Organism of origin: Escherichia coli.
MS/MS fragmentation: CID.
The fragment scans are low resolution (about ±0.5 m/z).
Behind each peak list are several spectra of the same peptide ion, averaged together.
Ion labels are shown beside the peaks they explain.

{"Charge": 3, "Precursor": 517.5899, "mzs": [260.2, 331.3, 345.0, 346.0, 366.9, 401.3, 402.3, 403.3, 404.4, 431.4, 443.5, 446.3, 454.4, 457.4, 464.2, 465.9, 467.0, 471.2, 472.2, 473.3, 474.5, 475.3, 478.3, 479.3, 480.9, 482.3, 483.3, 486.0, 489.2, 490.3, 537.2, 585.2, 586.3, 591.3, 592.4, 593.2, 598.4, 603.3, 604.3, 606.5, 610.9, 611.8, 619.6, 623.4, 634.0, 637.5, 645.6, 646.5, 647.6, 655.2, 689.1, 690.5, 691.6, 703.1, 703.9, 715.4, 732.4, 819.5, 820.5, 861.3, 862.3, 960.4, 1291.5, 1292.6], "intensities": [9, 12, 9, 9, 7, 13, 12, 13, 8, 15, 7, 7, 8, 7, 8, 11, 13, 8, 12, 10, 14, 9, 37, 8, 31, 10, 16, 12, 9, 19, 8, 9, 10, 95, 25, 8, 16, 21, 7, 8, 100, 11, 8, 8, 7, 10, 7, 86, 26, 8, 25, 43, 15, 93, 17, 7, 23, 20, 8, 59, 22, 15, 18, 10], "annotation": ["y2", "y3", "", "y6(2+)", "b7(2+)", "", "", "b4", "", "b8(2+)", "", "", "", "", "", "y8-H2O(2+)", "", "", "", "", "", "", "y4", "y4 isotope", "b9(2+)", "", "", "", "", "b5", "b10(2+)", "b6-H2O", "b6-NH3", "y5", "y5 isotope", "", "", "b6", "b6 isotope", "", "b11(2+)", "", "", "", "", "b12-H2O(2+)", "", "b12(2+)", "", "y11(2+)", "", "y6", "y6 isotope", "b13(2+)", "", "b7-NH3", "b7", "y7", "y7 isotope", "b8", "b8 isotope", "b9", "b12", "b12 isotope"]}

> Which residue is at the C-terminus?
Lysine (K)

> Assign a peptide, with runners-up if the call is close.
AGNC(+57.02)SLEEVIM(+15.99)AIK
Conf.: 0.99

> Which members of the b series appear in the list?
b4, b5, b6, b7, b8, b9, b10, b11, b12 and b13.

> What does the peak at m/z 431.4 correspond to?
The peak at m/z 431.4 is assigned to b8(2+), which represents the first 8 residues (AGNCSLEE), charge 2+.

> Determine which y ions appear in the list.
y2, y3, y4, y5, y6, y7 and y11.